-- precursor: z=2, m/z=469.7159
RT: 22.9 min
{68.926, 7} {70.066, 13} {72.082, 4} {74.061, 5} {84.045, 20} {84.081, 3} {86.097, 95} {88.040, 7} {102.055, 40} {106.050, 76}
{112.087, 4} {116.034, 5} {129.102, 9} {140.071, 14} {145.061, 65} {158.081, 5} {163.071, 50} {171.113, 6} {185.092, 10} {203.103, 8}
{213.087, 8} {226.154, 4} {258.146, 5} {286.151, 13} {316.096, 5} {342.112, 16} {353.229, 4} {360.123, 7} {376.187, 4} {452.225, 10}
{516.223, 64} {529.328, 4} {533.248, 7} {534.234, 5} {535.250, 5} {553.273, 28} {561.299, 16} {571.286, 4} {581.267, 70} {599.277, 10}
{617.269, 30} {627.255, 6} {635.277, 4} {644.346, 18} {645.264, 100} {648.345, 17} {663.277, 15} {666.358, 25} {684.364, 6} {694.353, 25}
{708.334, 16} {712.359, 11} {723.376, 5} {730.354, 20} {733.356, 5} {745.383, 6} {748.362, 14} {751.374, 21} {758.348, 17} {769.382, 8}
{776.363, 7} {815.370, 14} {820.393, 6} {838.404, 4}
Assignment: RM[+15.9949]TEELSG (likely, 75%) or SGATTMNIGS (long shot, 5%) or RM[+15.9949]ETELSG (long shot, 5%)
Ion assignments (top candidate):
- imm T, 74.061
- imm E-H2O, 84.045
- imm L/I, 86.097
- imm E, 102.055
- imm R-NH3, 112.087
- y2-H2O, 145.061
- y2, 163.071
- y3-H2O, 258.146
- b4-H2O, 516.223
- b4, 534.234
- b5-CH4SO, 599.277
- b5-H2O, 645.264
- b5, 663.277
- b6-CH4SO, 712.359
- a6, 748.362
- b6-H2O, 758.348
- b6, 776.363

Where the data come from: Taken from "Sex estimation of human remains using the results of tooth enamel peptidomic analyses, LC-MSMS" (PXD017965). organism=Homo sapiens. Conditions of this sample: material: tooth enamel (archaeological remains). Proteolytic digestion was not part of the sample preparation. What were the spectra measured on? Q Exactive.